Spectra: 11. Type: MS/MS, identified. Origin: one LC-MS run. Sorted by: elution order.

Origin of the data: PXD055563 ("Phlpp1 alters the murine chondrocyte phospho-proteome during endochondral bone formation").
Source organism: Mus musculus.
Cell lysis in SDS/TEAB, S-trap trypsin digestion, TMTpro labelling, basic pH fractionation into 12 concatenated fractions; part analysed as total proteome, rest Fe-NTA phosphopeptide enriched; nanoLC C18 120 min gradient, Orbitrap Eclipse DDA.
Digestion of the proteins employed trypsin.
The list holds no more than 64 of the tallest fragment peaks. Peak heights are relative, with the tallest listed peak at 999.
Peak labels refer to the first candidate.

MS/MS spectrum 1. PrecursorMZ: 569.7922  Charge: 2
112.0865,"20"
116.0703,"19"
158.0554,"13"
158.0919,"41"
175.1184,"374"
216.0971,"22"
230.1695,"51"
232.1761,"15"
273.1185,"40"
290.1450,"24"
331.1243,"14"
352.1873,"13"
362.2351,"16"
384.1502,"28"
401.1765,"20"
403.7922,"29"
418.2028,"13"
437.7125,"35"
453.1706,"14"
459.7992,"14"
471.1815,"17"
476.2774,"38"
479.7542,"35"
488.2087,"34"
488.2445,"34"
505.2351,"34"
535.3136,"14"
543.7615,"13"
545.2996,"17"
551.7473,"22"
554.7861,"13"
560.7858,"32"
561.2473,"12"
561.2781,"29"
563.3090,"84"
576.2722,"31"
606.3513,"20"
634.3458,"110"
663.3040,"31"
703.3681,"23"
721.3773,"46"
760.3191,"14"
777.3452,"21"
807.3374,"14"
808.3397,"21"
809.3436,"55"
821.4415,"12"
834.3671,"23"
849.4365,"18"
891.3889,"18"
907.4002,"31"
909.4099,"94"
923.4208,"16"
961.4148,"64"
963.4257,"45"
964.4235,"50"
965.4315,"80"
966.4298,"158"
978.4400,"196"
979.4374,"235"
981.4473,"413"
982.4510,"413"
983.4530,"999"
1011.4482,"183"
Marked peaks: 112.0865 imm(R-NH3) | 158.0919 y1-NH3 | 175.1184 y1 | 273.1185 y2-NH3 | 290.1450 y2 | 331.1243 int. SQD | 362.2351 b1 | 401.1765 y3-NH3 | 418.2028 y3 | 476.2774 b2 | 488.2087 y4-NH3 | 505.2351 y4 | 535.3136 a3 | 545.2996 b3-H2O | 560.7858 precursor-H2O++ | 561.2781 precursor-NH3++ | 563.3090 b3 | 576.2722 y5 | 606.3513 a4 | 634.3458 b4 | 663.3040 y6 | 703.3681 b5-H2O | 721.3773 b5 | 760.3191 y7-NH3 | 777.3452 y7 | 821.4415 a6 | 849.4365 b6
Possible sequences:
- [TMTpro]-GNSASQDR, 0.99
Share of listed intensity explained: 25%; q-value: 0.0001

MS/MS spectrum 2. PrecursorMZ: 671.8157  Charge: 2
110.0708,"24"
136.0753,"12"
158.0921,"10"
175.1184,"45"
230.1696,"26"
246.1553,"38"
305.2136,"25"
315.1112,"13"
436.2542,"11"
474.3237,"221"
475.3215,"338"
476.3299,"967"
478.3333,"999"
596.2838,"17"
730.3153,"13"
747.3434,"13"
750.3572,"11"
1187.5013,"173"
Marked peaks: 158.0921 y1-NH3 | 175.1184 y1 | 246.1553 y2 | 305.2136 whole tag | 436.2542 b1 | 596.2838 b2 | 730.3153 y7-NH3 | 747.3434 y7 | 750.3572 b4
Possible sequences:
- [TMTpro]-MC[Carbamidomethyl]PGMSEAR, 0.90
Share of listed intensity explained: 6%; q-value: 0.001; Organism: Mus musculus

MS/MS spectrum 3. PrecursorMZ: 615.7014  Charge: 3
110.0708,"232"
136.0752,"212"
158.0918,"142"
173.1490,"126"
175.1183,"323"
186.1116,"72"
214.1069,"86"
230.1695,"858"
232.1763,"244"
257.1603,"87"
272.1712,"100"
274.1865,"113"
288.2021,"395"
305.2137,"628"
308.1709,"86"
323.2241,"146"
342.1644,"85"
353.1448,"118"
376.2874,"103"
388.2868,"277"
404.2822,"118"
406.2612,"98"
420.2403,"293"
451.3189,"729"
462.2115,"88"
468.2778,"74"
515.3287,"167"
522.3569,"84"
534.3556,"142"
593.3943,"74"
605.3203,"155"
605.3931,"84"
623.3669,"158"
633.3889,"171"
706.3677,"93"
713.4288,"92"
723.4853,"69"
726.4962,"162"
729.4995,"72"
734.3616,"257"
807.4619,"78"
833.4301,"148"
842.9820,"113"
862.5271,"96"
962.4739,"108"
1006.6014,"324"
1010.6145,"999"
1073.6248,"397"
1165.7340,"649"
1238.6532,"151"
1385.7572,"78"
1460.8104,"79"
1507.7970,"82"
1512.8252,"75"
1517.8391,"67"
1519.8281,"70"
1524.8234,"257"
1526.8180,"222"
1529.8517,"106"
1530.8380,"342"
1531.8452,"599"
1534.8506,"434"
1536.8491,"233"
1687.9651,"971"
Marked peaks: 305.2137 whole tag | 420.2403 b1 | 451.3189 y1 | 605.3203 b3 | 706.3677 a4 | 713.4288 y7++ | 734.3616 b4 | 833.4301 b5 | 962.4739 b6
Possible sequences:
- [TMTpro]-DANEVEK[TMTpro]K[TMTpro], 0.90
Share of listed intensity explained: 18%; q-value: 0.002; Organism: Mus musculus

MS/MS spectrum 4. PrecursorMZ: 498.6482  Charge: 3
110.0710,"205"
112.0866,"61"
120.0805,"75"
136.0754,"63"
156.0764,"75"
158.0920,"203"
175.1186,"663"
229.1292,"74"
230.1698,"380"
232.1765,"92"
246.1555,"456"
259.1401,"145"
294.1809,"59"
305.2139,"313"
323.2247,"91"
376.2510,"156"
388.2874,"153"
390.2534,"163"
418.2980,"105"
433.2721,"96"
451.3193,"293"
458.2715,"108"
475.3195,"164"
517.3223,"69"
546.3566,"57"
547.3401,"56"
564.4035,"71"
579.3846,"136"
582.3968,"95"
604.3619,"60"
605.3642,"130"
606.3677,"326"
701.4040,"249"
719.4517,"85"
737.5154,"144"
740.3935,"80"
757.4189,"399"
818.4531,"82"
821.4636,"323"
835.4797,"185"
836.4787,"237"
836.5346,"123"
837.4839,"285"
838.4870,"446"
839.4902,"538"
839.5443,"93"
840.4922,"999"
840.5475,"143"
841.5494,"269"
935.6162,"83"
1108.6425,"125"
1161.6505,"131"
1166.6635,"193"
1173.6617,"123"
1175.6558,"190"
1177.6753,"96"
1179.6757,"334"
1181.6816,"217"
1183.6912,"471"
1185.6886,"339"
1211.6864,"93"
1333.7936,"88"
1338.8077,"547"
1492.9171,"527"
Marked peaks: 112.0866 imm(R-NH3) | 158.0920 y1-NH3 | 175.1186 y1 | 229.1292 y2-NH3 | 246.1555 y2 | 305.2139 whole tag | 737.5154 b1 | 740.3935 y7-NH3 | 757.4189 y7 | 935.6162 b3
Possible sequences:
- [TMTpro]-K[TMTpro]PTIAEAR, 0.98
Share of listed intensity explained: 18%; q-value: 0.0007; Organism: Mus musculus

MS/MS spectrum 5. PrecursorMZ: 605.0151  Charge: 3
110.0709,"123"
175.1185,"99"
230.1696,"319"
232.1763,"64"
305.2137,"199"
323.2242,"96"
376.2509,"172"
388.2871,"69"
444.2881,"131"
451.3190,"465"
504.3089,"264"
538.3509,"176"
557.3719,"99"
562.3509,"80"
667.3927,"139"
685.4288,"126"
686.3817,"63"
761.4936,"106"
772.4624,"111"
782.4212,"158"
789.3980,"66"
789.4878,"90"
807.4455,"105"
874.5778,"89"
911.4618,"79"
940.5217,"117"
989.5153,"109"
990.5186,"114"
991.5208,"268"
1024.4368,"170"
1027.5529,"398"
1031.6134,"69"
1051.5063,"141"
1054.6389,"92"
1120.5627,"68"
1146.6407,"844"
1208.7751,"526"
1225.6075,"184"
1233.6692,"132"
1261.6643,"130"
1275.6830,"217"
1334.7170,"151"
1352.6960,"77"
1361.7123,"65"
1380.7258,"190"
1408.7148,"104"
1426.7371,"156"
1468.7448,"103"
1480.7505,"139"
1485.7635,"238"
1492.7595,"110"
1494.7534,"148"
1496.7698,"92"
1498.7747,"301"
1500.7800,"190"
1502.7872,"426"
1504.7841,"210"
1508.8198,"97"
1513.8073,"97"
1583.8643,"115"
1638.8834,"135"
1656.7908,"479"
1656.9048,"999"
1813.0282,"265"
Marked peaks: 305.2137 whole tag | 451.3190 y1 | 538.3509 y2 | 557.3719 b2-NH3 | 667.3927 y3 | 685.4288 b3-NH3 | 761.4936 a4 | 772.4624 b4-NH3 | 782.4212 y4 | 789.4878 b4 | 911.4618 y5 | 1031.6134 b6 | 1146.6407 b7 | 1275.6830 b8 | 1334.7170 y9-H2O | 1813.0282 precursor
Possible sequences:
- [TMTpro]-RIQSLEDESK[TMTpro], 0.99
Share of listed intensity explained: 28%; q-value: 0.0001; Organism: Mus musculus

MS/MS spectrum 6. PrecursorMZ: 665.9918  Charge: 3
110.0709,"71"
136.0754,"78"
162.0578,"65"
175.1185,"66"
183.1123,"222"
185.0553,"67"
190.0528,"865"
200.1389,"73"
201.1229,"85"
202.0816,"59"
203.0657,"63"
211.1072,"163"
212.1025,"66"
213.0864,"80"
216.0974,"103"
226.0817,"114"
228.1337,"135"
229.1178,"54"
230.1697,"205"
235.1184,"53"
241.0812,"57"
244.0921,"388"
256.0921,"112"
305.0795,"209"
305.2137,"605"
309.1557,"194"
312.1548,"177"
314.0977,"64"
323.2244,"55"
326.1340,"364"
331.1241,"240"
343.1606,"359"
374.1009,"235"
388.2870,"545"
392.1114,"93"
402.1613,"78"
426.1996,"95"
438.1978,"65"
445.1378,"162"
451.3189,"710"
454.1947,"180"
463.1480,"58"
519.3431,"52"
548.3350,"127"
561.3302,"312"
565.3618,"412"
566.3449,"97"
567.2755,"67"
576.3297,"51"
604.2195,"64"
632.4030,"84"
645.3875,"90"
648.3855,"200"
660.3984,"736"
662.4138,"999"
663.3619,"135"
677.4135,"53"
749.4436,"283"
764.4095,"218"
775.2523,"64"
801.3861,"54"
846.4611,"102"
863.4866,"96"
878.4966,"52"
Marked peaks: 162.0578 a1 | 190.0528 b1 | 241.0812 b2-CH4SO | 305.0795 b2 | 305.2137 whole tag | 331.1241 int. SQD | 343.1606 int. DIN | 374.1009 b3-H2O | 392.1114 b3 | 402.1613 int. ASQD | 445.1378 b4-H2O | 451.3189 y1 | 463.1480 b4 | 548.3350 y2-NH3 | 565.3618 y2 | 645.3875 y3-NH3 | 662.4138 y3 | 749.4436 y4 | 775.2523 b7-H2O | 863.4866 y5
Possible sequences:
- [Acetyl]-M[Oxidation]DSASQDINLNSPNK[TMTpro], 0.99
Share of listed intensity explained: 48%; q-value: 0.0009; Organism: Mus musculus

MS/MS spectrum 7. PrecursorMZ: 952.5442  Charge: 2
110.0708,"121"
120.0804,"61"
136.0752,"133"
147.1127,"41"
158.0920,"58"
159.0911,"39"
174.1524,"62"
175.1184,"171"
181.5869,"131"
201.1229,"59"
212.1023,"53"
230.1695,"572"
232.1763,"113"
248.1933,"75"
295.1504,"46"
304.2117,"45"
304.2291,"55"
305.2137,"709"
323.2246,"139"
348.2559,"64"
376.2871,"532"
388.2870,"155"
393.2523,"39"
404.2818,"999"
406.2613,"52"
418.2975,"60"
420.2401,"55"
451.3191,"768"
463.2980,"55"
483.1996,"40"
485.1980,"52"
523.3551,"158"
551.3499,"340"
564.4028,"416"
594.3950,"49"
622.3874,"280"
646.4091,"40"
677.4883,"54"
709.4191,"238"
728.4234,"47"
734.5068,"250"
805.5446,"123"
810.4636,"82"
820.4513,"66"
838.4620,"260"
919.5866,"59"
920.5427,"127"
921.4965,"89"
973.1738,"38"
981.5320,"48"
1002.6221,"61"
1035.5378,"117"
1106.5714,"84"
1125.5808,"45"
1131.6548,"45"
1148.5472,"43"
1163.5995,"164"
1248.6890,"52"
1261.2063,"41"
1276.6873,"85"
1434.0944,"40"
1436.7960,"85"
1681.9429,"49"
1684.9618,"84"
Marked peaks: 120.0804 imm(F) | 305.2137 whole tag | 376.2871 a1 | 404.2818 b1 | 451.3191 y1 | 523.3551 a2 | 551.3499 b2 | 564.4028 y2 | 594.3950 a3 | 622.3874 b3 | 677.4883 y3 | 709.4191 b4 | 734.5068 y4 | 805.5446 y5 | 810.4636 a5 | 820.4513 b5-H2O | 838.4620 b5 | 919.5866 y6 | 920.5427 precursor-CH4SO++ | 921.4965 b6-CH4SO | 1002.6221 y7-CH4SO | 1035.5378 b7-CH4SO | 1106.5714 b8-CH4SO | 1163.5995 b9-CH4SO | 1276.6873 b10-CH4SO | 1436.7960 y11-CH4SO
Possible sequences:
- [TMTpro]-VFASEM[Oxidation]NAGIIK[TMTpro], 0.99
Share of listed intensity explained: 67%; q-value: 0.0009; Organism: Mus musculus

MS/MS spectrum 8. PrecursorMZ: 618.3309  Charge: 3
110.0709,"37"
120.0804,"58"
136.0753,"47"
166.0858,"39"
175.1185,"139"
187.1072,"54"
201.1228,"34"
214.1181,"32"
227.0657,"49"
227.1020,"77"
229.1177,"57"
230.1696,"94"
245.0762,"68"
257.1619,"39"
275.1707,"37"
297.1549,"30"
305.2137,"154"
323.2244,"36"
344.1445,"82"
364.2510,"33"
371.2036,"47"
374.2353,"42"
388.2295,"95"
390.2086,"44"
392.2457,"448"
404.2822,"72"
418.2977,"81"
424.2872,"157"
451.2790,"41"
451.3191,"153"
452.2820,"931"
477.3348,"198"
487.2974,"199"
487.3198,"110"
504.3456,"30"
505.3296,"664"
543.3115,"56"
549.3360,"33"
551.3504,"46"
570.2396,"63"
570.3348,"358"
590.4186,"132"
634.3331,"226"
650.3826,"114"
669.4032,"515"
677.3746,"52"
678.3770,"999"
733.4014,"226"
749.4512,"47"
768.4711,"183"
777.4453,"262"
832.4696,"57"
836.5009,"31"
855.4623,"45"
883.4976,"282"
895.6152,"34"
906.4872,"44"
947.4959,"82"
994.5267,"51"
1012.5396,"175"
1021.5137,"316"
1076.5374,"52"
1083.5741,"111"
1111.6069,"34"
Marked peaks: 120.0804 imm(F) | 175.1185 y1 | 201.1228 int. EV-CO | 214.1181 int. VN | 227.0657 int. ED-H2O | 227.1020 int. PE | 229.1177 int. EV | 245.0762 int. ED | 257.1619 y2-NH3 | 305.2137 whole tag | 344.1445 int. VED | 371.2036 y3-NH3 | 388.2295 y3 | 424.2872 a1 | 452.2820 b1 | 487.2974 y4 | 549.3360 b2 | 570.2396 int. PEVED | 570.3348 y5-CH4SO | 634.3331 y5 | 650.3826 a3 | 669.4032 y6-CH4SO | 678.3770 b3 | 733.4014 y6 | 749.4512 a4 | 768.4711 y7-CH4SO | 777.4453 b4 | 832.4696 y7 | 883.4976 y8-CH4SO | 906.4872 b5 | 947.4959 y8 | 1012.5396 y9-CH4SO | 1021.5137 b6 | 1076.5374 y9 | 1111.6069 y10-CH4SO
Possible sequences:
- [TMTpro]-FPEVEDVVM[Oxidation]VNVR, 0.99
Share of listed intensity explained: 69%; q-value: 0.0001; Organism: Mus musculus

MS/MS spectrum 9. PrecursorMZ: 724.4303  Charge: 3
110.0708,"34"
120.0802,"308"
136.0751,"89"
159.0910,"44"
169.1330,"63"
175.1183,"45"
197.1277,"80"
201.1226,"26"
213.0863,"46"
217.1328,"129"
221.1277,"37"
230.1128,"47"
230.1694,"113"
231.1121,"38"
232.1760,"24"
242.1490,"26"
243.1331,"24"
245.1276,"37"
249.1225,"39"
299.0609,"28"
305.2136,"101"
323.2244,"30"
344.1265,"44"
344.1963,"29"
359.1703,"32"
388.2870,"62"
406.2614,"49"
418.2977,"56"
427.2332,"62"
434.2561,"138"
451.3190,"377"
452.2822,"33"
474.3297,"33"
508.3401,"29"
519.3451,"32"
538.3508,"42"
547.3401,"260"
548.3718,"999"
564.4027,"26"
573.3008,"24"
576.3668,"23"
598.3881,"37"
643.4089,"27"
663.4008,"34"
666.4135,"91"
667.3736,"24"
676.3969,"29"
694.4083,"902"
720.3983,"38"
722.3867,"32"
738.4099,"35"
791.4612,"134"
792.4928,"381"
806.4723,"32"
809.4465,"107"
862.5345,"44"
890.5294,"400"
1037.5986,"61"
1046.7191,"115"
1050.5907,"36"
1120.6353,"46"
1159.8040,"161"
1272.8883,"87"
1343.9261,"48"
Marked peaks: 120.0802 imm(F) | 169.1330 int. PV-CO | 197.1277 int. PV | 217.1328 int. FP-CO | 221.1277 int. FT-CO | 230.1128 int. TQ | 231.1121 int. FT-H2O | 242.1490 int. QL | 245.1276 int. FP | 249.1225 int. FT | 305.2136 whole tag | 344.1963 int. FPV | 406.2614 a1 | 434.2561 b1 | 451.3190 y1 | 519.3451 a2 | 547.3401 b2 | 548.3718 y2 | 573.3008 int. PVFTQ | 666.4135 a3 | 676.3969 b3-H2O | 694.4083 b3 | 791.4612 b4 | 792.4928 y4 | 862.5345 a5 | 890.5294 b5 | 1037.5986 b6 | 1120.6353 b7-H2O
Possible sequences:
- [TMTpro]-ELFPVFTQLPFPK[TMTpro], 0.99
Share of listed intensity explained: 74%; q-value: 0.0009

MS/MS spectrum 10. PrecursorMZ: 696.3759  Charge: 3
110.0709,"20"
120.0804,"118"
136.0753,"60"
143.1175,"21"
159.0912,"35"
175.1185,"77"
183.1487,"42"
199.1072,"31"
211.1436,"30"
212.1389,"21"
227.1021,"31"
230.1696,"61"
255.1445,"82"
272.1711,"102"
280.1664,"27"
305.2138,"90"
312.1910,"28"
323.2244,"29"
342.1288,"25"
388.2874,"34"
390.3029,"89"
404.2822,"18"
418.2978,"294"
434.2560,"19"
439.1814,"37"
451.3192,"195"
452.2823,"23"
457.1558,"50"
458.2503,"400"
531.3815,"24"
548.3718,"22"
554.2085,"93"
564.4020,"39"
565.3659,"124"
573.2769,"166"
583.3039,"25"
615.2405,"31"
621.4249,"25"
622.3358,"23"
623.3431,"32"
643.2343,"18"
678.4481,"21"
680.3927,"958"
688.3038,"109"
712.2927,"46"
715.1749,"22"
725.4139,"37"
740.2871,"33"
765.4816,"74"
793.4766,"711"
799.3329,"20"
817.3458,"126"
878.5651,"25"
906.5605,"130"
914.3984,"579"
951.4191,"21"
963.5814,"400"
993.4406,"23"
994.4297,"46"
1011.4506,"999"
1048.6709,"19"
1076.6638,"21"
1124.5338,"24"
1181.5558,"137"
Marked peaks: 120.0804 imm(F) | 159.0912 imm(W) | 175.1185 y1 | 183.1487 int. LP-CO | 199.1072 int. PE-CO | 211.1436 int. LP | 227.1021 int. PE | 255.1445 y2-NH3 | 272.1711 y2 | 305.2138 whole tag | 342.1288 int. PED | 390.3029 a1 | 418.2978 b1 | 439.1814 int. PPED | 457.1558 int. PEDD | 458.2503 y3 | 554.2085 int. PPEDD | 565.3659 b2 | 573.2769 y4 | 643.2343 int. PEDDW | 680.3927 b3 | 688.3038 y5 | 740.2871 int. PPEDDW | 765.4816 a4 | 793.4766 b4 | 799.3329 y6-H2O | 817.3458 y6 | 878.5651 a5 | 906.5605 b5 | 914.3984 y7 | 963.5814 b6 | 993.4406 y8-H2O | 994.4297 y8-NH3 | 1011.4506 y8 | 1048.6709 a7 | 1076.6638 b7 | 1124.5338 y9 | 1181.5558 y10
Possible sequences:
- [TMTpro]-IFDLIGLPPEDDWPR, 0.99
Share of listed intensity explained: 87%; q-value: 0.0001; Organism: Mus musculus

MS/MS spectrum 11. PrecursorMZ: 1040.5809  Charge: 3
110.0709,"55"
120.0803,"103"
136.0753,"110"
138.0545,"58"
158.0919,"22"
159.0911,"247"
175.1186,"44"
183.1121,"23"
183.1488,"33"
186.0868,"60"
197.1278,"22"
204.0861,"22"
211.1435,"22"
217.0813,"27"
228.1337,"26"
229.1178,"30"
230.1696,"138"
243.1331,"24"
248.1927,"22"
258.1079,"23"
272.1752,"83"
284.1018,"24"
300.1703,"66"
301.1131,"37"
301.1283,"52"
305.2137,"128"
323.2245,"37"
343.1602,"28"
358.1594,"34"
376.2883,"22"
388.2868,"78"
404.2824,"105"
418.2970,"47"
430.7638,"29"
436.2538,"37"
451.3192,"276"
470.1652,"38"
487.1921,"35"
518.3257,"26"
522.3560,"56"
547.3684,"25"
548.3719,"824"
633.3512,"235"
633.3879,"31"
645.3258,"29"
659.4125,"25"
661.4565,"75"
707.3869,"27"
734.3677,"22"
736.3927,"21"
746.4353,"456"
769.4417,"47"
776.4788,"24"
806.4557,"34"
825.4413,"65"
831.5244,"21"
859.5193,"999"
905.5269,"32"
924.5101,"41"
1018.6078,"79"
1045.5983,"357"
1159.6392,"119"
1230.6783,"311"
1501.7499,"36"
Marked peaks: 158.0919 int. NA-CO | 159.0911 imm(W) | 183.1488 int. LP-CO | 186.0868 int. NA | 211.1435 int. LP | 229.1178 int. DL | 243.1331 int. LE | 272.1752 int. LW-CO | 300.1703 int. LW | 301.1131 int. NAD | 301.1283 int. WN | 305.2137 whole tag | 343.1602 int. NDL | 358.1594 int. LED | 376.2883 a1 | 404.2824 b1 | 451.3192 y1 | 487.1921 int. WNAD | 518.3257 b2 | 548.3719 y2 | 633.3512 b3 | 661.4565 y3 | 746.4353 b4 | 776.4788 y4 | 831.5244 a5 | 859.5193 b5 | 905.5269 y5 | 1018.6078 y6 | 1045.5983 b6 | 1159.6392 b7 | 1230.6783 b8 | 1501.7499 b11-H2O
Possible sequences:
- [TMTpro]-VNDLLWNADSSVLAIWLEDLPK[TMTpro], 0.99
Share of listed intensity explained: 78%; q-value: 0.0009; Organism: Mus musculus